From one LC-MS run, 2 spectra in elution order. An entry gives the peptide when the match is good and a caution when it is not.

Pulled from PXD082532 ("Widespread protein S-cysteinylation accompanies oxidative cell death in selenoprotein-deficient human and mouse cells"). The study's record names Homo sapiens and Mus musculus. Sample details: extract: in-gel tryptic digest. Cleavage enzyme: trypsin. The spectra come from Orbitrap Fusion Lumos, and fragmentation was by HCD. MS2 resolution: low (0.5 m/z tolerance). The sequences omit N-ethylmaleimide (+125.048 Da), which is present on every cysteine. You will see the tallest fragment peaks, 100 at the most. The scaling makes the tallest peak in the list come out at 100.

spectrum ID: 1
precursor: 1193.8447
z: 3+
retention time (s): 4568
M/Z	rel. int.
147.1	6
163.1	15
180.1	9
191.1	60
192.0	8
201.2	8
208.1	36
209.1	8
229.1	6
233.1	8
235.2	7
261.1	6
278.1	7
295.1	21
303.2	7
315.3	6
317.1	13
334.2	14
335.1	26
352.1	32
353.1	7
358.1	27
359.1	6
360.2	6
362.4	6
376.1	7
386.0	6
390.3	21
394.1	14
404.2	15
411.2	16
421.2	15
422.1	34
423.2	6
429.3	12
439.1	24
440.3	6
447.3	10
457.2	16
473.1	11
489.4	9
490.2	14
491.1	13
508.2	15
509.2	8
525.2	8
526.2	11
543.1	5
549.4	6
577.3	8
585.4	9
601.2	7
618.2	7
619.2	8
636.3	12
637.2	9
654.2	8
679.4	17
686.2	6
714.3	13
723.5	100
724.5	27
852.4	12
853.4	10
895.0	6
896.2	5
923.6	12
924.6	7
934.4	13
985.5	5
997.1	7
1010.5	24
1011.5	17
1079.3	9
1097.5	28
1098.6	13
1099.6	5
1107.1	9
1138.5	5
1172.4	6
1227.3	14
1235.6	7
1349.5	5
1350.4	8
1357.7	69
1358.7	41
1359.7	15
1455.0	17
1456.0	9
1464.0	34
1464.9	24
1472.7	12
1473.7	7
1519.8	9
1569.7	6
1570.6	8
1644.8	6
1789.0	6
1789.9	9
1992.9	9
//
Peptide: unassigned
Neutral mass: 3578.512 Da

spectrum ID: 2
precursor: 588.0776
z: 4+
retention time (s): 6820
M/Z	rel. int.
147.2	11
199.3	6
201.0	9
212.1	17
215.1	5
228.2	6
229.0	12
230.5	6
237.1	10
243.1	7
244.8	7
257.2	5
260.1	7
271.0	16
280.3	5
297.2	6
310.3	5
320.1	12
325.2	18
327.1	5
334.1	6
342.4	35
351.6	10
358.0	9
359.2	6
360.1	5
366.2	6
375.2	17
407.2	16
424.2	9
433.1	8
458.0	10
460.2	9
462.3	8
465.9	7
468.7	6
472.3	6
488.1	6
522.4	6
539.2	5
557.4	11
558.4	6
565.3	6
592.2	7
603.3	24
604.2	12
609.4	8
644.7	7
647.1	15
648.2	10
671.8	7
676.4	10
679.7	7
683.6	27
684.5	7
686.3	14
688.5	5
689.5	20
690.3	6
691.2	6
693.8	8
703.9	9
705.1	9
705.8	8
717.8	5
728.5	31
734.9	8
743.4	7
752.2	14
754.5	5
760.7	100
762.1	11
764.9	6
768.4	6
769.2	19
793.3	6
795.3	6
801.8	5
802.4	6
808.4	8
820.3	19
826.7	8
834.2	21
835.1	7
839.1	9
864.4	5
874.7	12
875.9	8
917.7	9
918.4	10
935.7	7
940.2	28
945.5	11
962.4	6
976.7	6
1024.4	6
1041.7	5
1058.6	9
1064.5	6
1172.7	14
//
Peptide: (ac)-KGM(ox)LDPLEVHLLDFPNIVIK
Chance of being right: 85%
Could also be: n/a
Mods: acetylation on the N-terminus and oxidation on M3
Neutral mass: 2348.281 Da
Explained peaks:
y1	147.2
b2	228.2
y6++	342.4
b3	375.2
b7++	407.2
b5	603.3
b5 13C	604.2
y6	683.6
y6 13C	684.5
b13++	760.7
y13++	769.2
b14++	834.2
y8	945.5
y9	1058.6